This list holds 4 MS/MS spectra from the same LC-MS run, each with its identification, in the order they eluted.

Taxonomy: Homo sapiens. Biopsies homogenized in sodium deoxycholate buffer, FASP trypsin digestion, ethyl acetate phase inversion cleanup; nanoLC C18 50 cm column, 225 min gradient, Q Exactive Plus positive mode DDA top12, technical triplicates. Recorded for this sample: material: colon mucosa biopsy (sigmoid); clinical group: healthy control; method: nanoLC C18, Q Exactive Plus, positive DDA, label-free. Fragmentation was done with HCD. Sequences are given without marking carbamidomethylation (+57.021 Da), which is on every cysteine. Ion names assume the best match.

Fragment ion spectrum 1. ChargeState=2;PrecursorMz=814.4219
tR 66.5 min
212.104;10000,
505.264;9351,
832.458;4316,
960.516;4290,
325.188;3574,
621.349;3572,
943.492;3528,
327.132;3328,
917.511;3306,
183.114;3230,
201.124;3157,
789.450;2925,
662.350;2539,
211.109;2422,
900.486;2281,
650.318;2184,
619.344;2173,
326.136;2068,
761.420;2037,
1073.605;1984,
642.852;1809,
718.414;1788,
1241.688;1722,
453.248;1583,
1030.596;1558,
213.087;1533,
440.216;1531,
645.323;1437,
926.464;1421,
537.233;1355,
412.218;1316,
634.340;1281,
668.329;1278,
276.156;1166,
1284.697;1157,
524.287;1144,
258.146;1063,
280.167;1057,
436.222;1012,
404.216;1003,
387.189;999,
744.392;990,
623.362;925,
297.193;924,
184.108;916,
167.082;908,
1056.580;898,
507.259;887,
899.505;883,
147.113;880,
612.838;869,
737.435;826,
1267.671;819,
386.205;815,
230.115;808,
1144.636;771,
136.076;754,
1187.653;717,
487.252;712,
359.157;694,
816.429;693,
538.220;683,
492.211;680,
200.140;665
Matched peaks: 147.113 y1, 276.156 y2, 404.216 y3, 505.264 y4, 662.350 y5, 761.420 y6, 832.458 y7, 960.516 y8, 1073.605 y9, 1187.653 y10, 1284.697 y11, 642.852 y11^2, 668.329 b6, 258.146 y2-H2O, 386.205 y3-H2O, 387.189 y3-NH3, 487.252 y4-H2O, 645.323 y5-NH3, 744.392 y6-NH3, 943.492 y8-NH3, 1056.580 y9-NH3, 1267.671 y11-NH3, 634.340 y11-NH3^2, 211.109 b2-H2O, 326.136 b3-H2O, 537.233 b5-H2O, 538.220 b5-NH3, 650.318 b6-H2O, 201.124 a2, 184.108 int(PN-CO), 212.104 int(PN), 213.087 int(DP), 230.115 int(TQ), 325.188 int(PNI), 327.132 int(DPN), 359.157 int(TQE), 440.216 int(DPNI), 453.248 int(PNIQ), 524.287 int(PNIQA)
ID: EVDPNIQAVR[Deamidated]TQEK (99%)
Precursor mass error: +4.9 ppm

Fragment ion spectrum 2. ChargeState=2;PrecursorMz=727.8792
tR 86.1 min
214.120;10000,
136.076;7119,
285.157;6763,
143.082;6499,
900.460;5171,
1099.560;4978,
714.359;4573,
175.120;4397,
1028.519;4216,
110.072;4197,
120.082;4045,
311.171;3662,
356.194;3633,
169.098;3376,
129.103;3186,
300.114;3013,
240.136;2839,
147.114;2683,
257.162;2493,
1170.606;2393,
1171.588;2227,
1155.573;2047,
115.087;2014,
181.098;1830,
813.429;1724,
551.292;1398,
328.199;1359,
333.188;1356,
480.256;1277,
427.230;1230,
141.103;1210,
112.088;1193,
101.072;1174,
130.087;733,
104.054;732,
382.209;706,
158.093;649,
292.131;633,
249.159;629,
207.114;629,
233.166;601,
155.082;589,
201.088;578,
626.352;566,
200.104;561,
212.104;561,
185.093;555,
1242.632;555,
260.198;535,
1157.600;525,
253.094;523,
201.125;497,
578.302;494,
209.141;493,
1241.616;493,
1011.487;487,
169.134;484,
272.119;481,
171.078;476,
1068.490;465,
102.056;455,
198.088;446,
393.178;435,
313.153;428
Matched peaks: 175.120 y1, 333.188 y3, 480.256 y4, 551.292 y5, 714.359 y6, 813.429 y7, 900.460 y8, 1028.519 y9, 1099.560 y10, 1170.606 y11, 1241.616 y12, 143.082 b2, 214.120 b3, 285.157 b4, 356.194 b5, 427.230 b6, 158.093 y1-NH3, 1011.487 y9-NH3, 115.087 a2, 257.162 a4, 328.199 a5, 200.104 int(AQ), 101.072 Q immonium, 112.088 R-NH3 immonium, 120.082 F immonium, 136.076 Y immonium
ID: AAAAAAQSVYAFSAR (99%)
Precursor mass error: +8.6 ppm

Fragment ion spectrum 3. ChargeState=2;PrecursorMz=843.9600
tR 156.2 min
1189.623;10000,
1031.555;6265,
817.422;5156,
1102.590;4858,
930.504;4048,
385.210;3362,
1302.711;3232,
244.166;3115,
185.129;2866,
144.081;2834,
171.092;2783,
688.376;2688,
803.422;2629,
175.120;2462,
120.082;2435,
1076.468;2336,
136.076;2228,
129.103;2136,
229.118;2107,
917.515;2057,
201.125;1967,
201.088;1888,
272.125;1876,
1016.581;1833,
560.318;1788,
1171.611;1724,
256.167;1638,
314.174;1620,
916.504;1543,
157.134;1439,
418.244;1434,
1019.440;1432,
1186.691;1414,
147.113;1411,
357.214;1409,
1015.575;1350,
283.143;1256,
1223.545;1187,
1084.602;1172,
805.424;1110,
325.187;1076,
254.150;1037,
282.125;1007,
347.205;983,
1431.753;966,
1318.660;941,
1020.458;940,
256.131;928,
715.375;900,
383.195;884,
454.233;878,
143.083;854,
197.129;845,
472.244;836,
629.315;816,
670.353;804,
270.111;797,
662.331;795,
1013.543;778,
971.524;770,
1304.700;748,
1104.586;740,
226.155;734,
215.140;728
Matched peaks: 175.120 y1, 347.205 y3, 418.244 y4, 560.318 y6, 688.376 y7, 817.422 y8, 930.504 y9, 1031.555 y10, 1102.590 y11, 1189.623 y12, 1302.711 y13, 1431.753 y14, 185.129 b2, 256.167 b3, 385.210 b4, 1013.543 y10-H2O, 1171.611 y12-H2O, 157.134 a2, 357.214 a4, 143.083 int(AA), 197.129 int(TL-H2O), 201.088 int(AE), 201.125 int(LS), 215.140 int(TL), 272.125 int(AAE), 314.174 int(AEL), 472.244 int(TLEQ)
ID: LAAELSATLEQAAATAR (99%)
Precursor mass error: +6.3 ppm

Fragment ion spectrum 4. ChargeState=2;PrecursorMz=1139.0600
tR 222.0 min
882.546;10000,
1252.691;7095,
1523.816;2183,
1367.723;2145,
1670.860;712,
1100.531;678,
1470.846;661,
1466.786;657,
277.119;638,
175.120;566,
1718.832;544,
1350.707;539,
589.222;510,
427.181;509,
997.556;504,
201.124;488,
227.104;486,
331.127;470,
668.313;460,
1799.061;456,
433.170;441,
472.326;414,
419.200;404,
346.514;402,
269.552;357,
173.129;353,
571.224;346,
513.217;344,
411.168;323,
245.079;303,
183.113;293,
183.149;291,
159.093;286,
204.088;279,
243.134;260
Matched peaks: 175.120 y1, 472.326 y4, 882.546 y8, 997.556 y9, 1252.691 y12, 1367.723 y13, 1466.786 y14, 1523.816 y15, 1670.860 y16, 331.127 b4, 1350.707 y13-NH3, 589.222 b6-H2O, 227.104 int(PE), 243.134 int(EL), 277.119 int(FE)
ID: GASDFEFGVDPSADPELALALR (90%)
Precursor mass error: +4.1 ppm